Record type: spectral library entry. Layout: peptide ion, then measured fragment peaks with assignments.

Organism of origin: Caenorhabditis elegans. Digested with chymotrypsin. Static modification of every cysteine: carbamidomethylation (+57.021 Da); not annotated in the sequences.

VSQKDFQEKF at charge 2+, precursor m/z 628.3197
1) 120.081 <12> = immonium F
2) 129.102 <100>
3) 159.113 <16> = a2
4) 166.087 <10> = y1
5) 171.113 <5>
6) 181.061 <4>
7) 186.124 <4>
8) 187.108 <11> = b2
9) 195.113 <4>
10) 201.124 <6>
11) 216.098 <17>
12) 222.124 <5>
13) 226.119 <5>
14) 239.151 <9>
15) 240.135 <56>
16) 258.109 <8>
17) 258.146 <7>
18) 263.103 <5>
19) 276.135 <6>
20) 280.130 <4>
21) 294.182 <32> = y2
22) 297.156 <10> = b3-18
23) 337.151 <4>
24) 351.167 <5>
25) 355.162 <10>
26) 368.194 <6>
27) 391.162 <10> = internal-DFQ
28) 405.178 <6> = internal-FQE
29) 405.214 <6> = y3-18
30) 423.225 <11> = y3
31) 459.221 <10> = internal-SQKD
32) 466.195 <7>
33) 484.209 <5>
34) 502.231 <10>
35) 519.258 <8> = internal-QKDF
36) 520.205 <10> = internal-DFQE
37) 533.274 <6> = y4-18
38) 540.279 <6> = b5-18
39) 551.284 <7> = y4
40) 558.290 <13> = b5
41) 605.281 <4>
42) 613.264 <6>
43) 648.301 <16>
44) 698.352 <12> = y5
45) 705.358 <7> = b6
46) 734.348 <8>
47) 758.350 <6>
48) 776.394 <14>
49) 795.369 <5> = y6-18
50) 813.379 <18> = y6
51) 833.417 <7> = b7
52) 846.368 <6>
53) 863.392 <12>
54) 886.443 <6>
55) 941.475 <34> = y7
56) 962.461 <7> = b8
57) 991.486 <9>
58) 1009.497 <7>
59) 1051.524 <11> = y8-18
60) 1052.510 <6> = y8-17
61) 1069.532 <5> = y8
62) 1103.521 <7>
63) 1108.568 <4>
64) 1156.565 <31> = y9
ID confidence: 99%